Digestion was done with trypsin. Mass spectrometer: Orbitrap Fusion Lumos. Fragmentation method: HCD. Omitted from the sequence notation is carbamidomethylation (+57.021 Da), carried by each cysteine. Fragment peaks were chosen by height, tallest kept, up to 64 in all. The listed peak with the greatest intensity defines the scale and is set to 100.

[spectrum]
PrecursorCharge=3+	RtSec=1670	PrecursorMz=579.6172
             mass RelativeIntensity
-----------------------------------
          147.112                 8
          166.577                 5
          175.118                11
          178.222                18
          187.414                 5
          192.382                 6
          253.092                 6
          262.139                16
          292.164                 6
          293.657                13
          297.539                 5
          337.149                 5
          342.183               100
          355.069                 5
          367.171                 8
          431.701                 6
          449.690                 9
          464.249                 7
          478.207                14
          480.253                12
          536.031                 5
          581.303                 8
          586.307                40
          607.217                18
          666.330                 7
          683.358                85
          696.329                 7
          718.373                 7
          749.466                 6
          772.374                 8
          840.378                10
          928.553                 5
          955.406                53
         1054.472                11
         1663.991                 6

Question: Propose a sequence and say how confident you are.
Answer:
1. ATGHITDSGDVPPWQR (confident)

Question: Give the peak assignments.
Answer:
342.183  y5^2+
683.358  y5
955.406  b10
586.307  y4
478.207  b10^2+
293.657  y4^2+
480.253  b5
1054.472  b11
175.118  y1
840.378  b9
581.303  b6
367.171  b4
696.329  b7
666.330  y5-NH3